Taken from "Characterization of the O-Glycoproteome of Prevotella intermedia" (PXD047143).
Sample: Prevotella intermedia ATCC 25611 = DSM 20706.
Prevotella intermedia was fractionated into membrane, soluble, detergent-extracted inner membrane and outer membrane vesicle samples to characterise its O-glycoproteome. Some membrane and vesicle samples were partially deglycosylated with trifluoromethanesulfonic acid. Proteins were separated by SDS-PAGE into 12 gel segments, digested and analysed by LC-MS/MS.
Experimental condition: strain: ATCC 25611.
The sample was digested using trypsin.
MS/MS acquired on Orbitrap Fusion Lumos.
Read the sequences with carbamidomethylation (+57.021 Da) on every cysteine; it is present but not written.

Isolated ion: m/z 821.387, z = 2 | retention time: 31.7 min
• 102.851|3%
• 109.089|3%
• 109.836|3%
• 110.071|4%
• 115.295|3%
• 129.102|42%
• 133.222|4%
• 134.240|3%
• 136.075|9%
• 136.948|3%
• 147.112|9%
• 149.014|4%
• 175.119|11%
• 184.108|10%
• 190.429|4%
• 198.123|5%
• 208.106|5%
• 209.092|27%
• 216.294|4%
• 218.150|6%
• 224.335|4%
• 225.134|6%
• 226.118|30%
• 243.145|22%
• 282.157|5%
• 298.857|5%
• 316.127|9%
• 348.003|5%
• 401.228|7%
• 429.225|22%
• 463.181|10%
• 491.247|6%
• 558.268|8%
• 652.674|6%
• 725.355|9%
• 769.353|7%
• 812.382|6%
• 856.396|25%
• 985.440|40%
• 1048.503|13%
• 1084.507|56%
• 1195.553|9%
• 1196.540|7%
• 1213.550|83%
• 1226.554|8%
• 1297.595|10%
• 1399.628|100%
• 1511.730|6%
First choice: NKWEVEMNTTYAR
Reliability: 99%
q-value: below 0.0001
Peak annotations:
• 102.851|3% n/a
• 109.089|3% n/a
• 109.836|3% n/a
• 110.071|4% n/a
• 115.295|3% n/a
• 129.102|42% n/a
• 133.222|4% n/a
• 134.240|3% n/a
• 136.075|9% Imm-Y
• 136.948|3% n/a
• 147.112|9% n/a
• 149.014|4% n/a
• 175.119|11% y1
• 184.108|10% n/a
• 190.429|4% n/a
• 198.123|5% n/a
• 208.106|5% n/a
• 209.092|27% n/a
• 216.294|4% n/a
• 218.150|6% n/a
• 224.335|4% n/a
• 225.134|6% b2-H2O
• 226.118|30% b2-NH3
• 243.145|22% b2
• 282.157|5% n/a
• 298.857|5% n/a
• 316.127|9% int(WE)
• 348.003|5% n/a
• 401.228|7% a3
• 429.225|22% b3
• 463.181|10% n/a
• 491.247|6% n/a
• 558.268|8% b4
• 652.674|6% n/a
• 725.355|9% y6
• 769.353|7% b6-NH3
• 812.382|6% prec-H2O²⁺
• 856.396|25% y7
• 985.440|40% y8
• 1048.503|13% n/a
• 1084.507|56% y9
• 1195.553|9% n/a
• 1196.540|7% n/a
• 1213.550|83% y10
• 1226.554|8% n/a
• 1297.595|10% n/a
• 1399.628|100% y11
• 1511.730|6% n/a